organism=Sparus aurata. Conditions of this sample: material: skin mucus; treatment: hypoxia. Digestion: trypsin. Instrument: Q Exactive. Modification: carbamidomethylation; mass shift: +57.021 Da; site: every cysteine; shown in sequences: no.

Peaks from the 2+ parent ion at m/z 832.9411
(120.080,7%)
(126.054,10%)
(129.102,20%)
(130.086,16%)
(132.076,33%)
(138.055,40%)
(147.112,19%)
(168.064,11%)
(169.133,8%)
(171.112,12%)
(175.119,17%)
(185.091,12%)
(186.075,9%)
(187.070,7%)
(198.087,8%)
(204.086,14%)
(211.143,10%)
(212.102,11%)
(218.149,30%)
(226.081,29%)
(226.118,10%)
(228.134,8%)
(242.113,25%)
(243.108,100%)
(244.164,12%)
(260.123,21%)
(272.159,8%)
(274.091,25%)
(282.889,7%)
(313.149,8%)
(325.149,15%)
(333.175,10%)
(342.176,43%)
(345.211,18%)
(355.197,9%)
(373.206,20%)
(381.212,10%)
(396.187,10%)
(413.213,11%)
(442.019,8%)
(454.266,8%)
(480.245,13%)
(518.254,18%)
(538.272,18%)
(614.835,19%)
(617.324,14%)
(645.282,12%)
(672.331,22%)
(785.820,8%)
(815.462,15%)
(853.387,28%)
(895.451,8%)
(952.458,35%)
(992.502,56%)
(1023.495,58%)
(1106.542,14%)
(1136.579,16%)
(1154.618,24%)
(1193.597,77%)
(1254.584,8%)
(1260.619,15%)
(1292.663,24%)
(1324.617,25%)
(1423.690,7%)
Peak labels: y(1) at 175.119 | b(2)-H2O at 185.091 | b(3)-H2O at 242.113 | b(3) at 260.123 | internal TGL at 272.159 | a(4) at 345.211 | b(4)-H2O at 355.197 | b(4) at 373.206 | b(5)-H2O at 454.266 | y(4) at 538.272 | y(7) at 853.387 | y(8) at 952.458 | y(9) at 1023.495 | y(10) at 1136.579 | y(11) at 1193.597 | y(12) at 1292.663
Candidate: TTGLVGLAVSNNPHER (confidence 0.99)
Modifications: none
Chemical formula: C70H117N23O24
Theoretical neutral mass: 1663.8642 Da
Species: Sparus aurata
Residues whose order the peaks leave open: T1-G3, S10-N12, P13-E15